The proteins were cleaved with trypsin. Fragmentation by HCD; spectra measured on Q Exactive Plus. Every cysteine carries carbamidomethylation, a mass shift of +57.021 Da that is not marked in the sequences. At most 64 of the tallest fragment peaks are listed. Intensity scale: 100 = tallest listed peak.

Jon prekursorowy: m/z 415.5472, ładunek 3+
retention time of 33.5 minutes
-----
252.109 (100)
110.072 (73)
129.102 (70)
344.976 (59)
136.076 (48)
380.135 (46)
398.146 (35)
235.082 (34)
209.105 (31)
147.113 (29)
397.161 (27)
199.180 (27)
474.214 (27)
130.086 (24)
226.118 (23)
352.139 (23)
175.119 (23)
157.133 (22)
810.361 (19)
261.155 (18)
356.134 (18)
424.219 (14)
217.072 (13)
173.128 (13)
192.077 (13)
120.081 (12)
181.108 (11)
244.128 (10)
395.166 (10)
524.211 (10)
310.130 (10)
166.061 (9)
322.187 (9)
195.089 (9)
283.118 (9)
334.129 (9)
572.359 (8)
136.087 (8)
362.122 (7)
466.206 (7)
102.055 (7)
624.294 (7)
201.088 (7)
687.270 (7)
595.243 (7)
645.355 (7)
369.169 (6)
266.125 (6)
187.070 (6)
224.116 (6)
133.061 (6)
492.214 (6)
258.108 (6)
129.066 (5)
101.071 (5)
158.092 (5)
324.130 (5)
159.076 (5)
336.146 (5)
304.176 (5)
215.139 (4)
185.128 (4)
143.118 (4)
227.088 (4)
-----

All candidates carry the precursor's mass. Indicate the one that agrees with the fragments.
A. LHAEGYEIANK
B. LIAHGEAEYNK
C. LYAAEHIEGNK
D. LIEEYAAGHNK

Result: B, LIAHGEAEYNK.

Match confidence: secure
Peaks accounted for: H immonium at 110.072; y1-H2O at 129.102; Y immonium at 136.076; y1 at 147.113; a2 at 199.180; y8++ at 474.214; y1-NH3 at 130.086; y7 at 810.361; y2 at 261.155; y3 at 424.219; y2-NH3 at 244.128; int(AHGE) at 395.166; int(IAH) at 322.187; E immonium at 102.055; y5 at 624.294; int(AHG) at 266.125; int(GEA) at 258.108; int(HGE) at 324.130